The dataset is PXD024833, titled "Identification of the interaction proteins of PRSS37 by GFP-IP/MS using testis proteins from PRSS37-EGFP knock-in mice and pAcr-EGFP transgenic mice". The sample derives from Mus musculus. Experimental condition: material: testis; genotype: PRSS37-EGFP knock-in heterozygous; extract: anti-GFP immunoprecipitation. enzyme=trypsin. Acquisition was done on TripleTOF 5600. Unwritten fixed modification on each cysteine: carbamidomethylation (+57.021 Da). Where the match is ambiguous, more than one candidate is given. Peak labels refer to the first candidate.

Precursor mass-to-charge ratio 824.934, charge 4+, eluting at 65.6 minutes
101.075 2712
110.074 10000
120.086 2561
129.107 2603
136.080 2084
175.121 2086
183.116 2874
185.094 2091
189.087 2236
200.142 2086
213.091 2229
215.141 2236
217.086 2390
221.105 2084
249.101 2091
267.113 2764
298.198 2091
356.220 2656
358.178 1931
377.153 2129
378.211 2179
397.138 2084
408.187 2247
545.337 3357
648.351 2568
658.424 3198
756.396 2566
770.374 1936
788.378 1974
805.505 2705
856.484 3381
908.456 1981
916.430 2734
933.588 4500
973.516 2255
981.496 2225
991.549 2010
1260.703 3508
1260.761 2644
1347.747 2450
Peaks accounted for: 110.074 imm(H) | 175.121 y1 | 200.142 a2 | 377.153 TQM(ox) internal | 545.337 y5 | 658.424 y6 | 756.396 b7-18 | 805.505 y7 | 933.588 y8 | 1260.703 y11 | 1347.747 y12
Best hit: QVQSLAFHTLTVTQM(ox)TFSPDDKFLLAVSR
Conf.: 90%
Modifications: oxidation on M15
Elemental formula: C148H234N38O45S
Monoisotopic mass: 3295.6911 Da
Backbone bonds with an ion: 7 of 28
Source protein: Elongator complex protein 2 (Elp2, Q91WG4)
Protein's organism: Mus musculus
Neutral mass: 3295.707 Da
Residues whose order the peaks leave open: Q1-F17, P19-D21, L25-S28